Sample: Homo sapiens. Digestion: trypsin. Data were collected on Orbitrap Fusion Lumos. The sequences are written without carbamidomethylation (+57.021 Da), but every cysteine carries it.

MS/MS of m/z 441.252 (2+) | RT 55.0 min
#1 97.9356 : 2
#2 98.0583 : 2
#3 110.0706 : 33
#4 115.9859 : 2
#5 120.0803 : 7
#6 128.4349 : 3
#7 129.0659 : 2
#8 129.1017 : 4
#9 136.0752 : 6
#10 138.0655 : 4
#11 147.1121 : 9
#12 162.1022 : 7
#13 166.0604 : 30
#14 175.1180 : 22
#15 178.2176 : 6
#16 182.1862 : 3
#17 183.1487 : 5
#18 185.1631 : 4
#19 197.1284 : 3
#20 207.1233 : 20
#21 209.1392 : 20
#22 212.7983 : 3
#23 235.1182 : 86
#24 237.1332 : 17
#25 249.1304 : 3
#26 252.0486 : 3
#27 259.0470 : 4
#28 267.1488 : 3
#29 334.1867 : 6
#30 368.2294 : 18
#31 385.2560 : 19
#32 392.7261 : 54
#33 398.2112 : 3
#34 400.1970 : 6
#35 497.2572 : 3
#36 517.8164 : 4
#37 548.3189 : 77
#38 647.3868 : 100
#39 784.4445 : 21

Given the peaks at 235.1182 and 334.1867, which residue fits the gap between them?
That is a gap of 99.0685, so it matches valine (V) (residue mass 99.0684).

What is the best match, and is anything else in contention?
PHVYPIR - 0.98

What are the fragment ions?
647.3868: y5
235.1182: b2
548.3189: y4
392.7261: y6++
110.0706: imm(H)
175.1180: y1
784.4445: y6
209.1392: int HV-CO
207.1233: a2
385.2560: y3
368.2294: y3-NH3
237.1332: int HV
136.0752: imm(Y)
334.1867: b3
400.1970: int HVY
249.1304: b4++

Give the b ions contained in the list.
b2, b3 and b4.

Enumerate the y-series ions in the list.
y1, y3, y4, y5 and y6.